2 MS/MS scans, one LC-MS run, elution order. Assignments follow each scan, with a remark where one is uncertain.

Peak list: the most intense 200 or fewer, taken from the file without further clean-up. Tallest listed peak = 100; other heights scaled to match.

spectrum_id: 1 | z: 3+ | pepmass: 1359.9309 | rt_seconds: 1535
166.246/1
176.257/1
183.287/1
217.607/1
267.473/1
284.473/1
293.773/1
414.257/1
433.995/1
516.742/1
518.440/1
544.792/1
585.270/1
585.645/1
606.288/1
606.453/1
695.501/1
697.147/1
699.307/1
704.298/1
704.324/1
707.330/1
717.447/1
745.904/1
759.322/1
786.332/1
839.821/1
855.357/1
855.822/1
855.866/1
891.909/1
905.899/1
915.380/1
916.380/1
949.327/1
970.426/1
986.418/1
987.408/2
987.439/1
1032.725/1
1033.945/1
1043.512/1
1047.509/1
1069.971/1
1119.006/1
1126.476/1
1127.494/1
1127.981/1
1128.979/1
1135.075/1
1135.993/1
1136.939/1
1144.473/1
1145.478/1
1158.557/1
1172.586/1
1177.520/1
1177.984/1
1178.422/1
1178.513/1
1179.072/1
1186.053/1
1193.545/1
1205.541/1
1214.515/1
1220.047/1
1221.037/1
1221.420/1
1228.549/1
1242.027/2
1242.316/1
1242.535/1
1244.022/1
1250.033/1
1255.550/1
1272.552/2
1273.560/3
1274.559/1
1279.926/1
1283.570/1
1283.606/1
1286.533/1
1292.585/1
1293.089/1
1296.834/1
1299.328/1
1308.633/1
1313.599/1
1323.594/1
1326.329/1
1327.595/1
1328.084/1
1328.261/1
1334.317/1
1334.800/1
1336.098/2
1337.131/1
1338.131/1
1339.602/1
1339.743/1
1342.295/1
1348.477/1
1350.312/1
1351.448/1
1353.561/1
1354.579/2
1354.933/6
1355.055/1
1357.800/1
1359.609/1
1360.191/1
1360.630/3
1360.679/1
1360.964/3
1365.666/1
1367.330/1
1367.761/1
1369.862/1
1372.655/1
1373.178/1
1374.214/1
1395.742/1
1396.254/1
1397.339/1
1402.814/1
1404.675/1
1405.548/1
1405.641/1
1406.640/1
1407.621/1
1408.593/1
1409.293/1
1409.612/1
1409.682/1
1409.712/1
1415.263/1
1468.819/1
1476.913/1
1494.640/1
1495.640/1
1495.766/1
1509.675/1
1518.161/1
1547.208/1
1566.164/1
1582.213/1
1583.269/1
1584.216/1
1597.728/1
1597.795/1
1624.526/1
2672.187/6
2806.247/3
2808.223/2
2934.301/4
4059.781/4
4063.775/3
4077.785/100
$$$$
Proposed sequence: NVQQDNSEAGTQPQVQTDAQQTSQSPPS[Phospho]PELTSEENK
Confidence: 35%
Other contenders: NVQQDNSEAGTQPQVQTDAQQTSQSPPSPELTS[Phospho]EENK [15%]; NVQQDNSEAGTQPQVQTDAQQTSQSPPSPELT[Phospho]SEENK [10%]
These differ only in where the modification sits.
Matched peaks for the first candidate:
707.330: y(6)
1407.621: y(12)
704.298: y(12)^2
1494.640: y(13)
855.357: y(15)^2
905.899: y(16)^2
1033.945: y(18)^2
1177.520: y(21)^2
2806.247: y(25)
2934.301: y(26)
1518.161: y(27)^2
1582.213: y(29)^2
585.270: b(5)
699.307: b(6)
786.332: b(7)
915.380: b(8)
986.418: b(9)
1144.473: b(11)
1272.552: b(12)
1509.675: y(27)-NH3^2
1597.728: y(30)-H3PO4^2
1126.476: b(11)-H2O
4077.785: p
855.866: y(15)^2+i
1273.560: b(12)+i
1274.559: b(12)+2i

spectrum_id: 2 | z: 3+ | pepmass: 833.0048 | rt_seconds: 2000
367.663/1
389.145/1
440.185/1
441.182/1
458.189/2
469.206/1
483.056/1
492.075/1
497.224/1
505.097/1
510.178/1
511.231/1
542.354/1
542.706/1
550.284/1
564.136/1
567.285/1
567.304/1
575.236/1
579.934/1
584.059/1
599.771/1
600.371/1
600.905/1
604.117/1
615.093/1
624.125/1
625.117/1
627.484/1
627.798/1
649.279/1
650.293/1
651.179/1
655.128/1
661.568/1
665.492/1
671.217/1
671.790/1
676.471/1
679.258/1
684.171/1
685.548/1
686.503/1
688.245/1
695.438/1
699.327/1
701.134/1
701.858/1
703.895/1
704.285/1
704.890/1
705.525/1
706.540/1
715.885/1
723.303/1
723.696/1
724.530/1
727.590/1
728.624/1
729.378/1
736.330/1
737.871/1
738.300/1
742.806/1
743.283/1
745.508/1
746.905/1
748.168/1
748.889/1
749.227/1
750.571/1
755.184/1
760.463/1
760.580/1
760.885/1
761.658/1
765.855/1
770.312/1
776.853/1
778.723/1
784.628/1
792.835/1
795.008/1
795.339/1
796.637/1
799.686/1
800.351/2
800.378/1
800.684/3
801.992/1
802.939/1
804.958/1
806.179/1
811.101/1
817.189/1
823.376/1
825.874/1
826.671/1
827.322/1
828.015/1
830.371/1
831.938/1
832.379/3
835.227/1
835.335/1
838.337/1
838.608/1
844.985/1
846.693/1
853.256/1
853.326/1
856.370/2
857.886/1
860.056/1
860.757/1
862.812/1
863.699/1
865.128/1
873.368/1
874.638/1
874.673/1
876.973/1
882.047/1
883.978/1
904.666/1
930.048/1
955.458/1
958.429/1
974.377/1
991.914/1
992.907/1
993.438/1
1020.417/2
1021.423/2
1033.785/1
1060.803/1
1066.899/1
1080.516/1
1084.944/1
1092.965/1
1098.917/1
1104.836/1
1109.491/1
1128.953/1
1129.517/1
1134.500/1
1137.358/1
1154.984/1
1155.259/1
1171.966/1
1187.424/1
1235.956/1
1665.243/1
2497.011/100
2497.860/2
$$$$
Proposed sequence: GPSSEGPEEEDGEGFSFKYS[Phospho]PGK
Confidence: 30%
Other contenders: GPSSEGPEEEDGEGFSFKY[Phospho]SPGK [20%]; GPSSEGPEEEDGEGFS[Phospho]FKYSPGK [5%]
These differ only in where the modification sits.
Matched peaks for the first candidate:
993.438: y(8)
497.224: y(8)^2
991.914: y(17)^2
1020.417: y(18)^2
1084.944: y(19)^2
1171.966: y(21)^2
458.189: b(5)
1098.917: b(20)^2
550.284: y(10)-H3PO4^2
440.185: b(5)-H2O
723.303: b(8)-H2O
800.351: p-H3PO4^3
827.322: p-NH3^3
2497.011: p
800.684: p-H3PO4^3+i

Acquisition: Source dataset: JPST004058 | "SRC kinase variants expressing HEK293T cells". Sample: Homo sapiens. Conditions of this sample: strain: HEK293T; material: cell lysate; extract: TiO2 phosphopeptide enrichment. Protease for the digest: trypsin.